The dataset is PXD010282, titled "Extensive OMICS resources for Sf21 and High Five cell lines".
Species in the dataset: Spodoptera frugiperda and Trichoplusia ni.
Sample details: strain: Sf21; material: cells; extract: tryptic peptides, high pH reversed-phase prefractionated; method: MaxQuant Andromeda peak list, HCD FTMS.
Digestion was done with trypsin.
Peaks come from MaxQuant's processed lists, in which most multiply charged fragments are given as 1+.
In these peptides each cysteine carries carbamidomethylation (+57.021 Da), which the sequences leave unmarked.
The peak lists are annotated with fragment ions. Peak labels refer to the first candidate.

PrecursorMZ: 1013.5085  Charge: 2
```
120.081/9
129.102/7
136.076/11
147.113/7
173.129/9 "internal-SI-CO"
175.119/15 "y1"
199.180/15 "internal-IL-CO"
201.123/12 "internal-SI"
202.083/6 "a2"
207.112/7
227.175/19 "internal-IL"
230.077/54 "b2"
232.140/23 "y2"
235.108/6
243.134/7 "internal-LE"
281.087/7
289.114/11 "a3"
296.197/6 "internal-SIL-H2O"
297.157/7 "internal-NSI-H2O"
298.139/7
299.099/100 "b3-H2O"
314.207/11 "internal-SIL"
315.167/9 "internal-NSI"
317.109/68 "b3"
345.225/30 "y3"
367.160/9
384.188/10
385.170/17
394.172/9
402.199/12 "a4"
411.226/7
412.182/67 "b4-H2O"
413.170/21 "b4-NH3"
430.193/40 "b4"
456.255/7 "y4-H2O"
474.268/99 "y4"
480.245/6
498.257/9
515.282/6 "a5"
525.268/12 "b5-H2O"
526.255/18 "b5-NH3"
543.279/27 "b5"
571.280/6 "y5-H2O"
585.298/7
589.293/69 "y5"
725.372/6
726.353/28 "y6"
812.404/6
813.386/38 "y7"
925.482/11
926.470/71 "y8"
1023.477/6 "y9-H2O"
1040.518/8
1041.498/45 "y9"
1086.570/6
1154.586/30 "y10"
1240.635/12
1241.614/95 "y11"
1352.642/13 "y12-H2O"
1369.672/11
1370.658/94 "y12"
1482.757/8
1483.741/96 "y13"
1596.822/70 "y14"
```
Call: DNSILLESLDLSHN(+0.98)EIGR (medium, 65%); else DNSLLLESLDLSHN(+0.98)EIGR (very low, 35%)
The I/L forms fit the peaks equally well.
Neutral mass: 2025.002 Da